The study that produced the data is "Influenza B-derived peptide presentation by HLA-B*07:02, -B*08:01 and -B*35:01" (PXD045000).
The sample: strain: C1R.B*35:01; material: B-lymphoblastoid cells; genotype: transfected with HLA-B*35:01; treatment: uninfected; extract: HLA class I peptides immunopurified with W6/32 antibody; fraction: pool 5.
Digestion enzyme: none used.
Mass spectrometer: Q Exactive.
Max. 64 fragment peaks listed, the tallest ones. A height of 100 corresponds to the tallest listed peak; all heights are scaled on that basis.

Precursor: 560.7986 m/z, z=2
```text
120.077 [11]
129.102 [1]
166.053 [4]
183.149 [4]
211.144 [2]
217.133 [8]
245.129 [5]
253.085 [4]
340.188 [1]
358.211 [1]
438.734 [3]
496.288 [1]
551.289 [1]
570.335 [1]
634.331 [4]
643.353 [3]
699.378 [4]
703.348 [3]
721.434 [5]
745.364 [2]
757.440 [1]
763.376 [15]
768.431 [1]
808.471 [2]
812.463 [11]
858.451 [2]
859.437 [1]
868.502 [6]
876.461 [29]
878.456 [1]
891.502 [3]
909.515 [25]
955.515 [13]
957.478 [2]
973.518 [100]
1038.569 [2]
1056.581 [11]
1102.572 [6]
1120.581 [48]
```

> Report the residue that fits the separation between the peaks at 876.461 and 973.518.
A gap of 97.057 fits proline (P), residue mass 97.053.

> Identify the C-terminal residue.
Methionine (M)

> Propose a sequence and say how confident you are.
1) FPLERPKSM[+15.9949] | firm, 99%

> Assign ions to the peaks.
166.053 is y1; 183.149 is internal-PL-CO; 211.144 is internal-PL; 217.133 is a2; 245.129 is b2; 253.085 is y2; 340.188 is internal-PLE; 358.211 is b3; 438.734 is y7(2+); 496.288 is internal-PLER; 570.335 is y5-CH4SO; 634.331 is y5; 643.353 is b5; 699.378 is y6-CH4SO; 721.434 is internal-PLERPK; 745.364 is y6-H2O; 763.376 is y6; 812.463 is y7-CH4SO; 858.451 is y7-H2O; 859.437 is y7-NH3; 868.502 is b7; 876.461 is y7; 909.515 is y8-CH4SO; 973.518 is y8; 1120.581 is prec

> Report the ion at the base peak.
m/z 973.518 is identified as y8, representing the last 8 residues (PLERPKSM), charge 1+.